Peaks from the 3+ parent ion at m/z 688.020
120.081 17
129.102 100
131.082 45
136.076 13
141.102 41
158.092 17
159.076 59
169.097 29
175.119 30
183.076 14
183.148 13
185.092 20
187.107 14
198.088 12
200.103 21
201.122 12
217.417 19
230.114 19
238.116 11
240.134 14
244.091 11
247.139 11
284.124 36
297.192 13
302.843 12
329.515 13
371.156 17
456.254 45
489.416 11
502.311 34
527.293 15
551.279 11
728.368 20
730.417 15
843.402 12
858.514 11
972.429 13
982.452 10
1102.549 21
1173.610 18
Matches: {"SAAQTTSELADEKLDKQAR": "good"}
Modifications: none | Chemical formula: C84H144N26O34 | Matched intensity: 28% | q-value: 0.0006
Fragment ions:
mz,ion
159.076,b2
131.082,a2
502.311,y4
175.119,y1
230.114,b3
1173.610,y10
158.092,y1-NH3
730.417,y6
858.514,y7

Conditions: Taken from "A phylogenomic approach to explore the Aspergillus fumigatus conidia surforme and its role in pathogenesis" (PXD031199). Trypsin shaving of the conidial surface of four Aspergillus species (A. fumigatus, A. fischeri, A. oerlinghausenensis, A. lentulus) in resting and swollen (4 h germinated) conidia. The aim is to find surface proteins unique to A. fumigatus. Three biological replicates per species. The sample: material: conidial surface peptides (trypsin shaving); medium: potato dextrose agar. Proteins were subjected to digestion with trypsin. These spectra were measured on Q Exactive HF.